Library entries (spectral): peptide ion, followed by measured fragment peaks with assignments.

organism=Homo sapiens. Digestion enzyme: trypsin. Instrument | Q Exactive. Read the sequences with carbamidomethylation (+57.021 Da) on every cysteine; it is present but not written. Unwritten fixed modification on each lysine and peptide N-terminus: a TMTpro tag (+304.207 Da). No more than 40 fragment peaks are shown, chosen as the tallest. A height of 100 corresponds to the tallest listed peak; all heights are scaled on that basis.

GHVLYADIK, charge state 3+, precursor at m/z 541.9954
{499.295, 100} b2+
{451.320, 68} y1+
{679.430, 54} y3+
{750.468, 52} y4+
{913.531, 41} y5+
{598.363, 41} b3+
{564.403, 38} y2+
{711.448, 18} b4+
{356.225, 13} b4++
{530.791, 12} b7++
{362.235, 9} b1+
{437.759, 8} b5++
{1026.614, 8} y6+
{471.300, 8} a2+
{350.135, 7} int YAD
{250.151, 7} b2++
{570.367, 6} a3+
{463.219, 4} int LYAD
{342.229, 3}
{459.371, 3}
{388.285, 3}
{843.608, 3}
{643.493, 2}
{574.388, 1}
{522.357, 1}
{473.277, 1} b6++
Conf.: 99%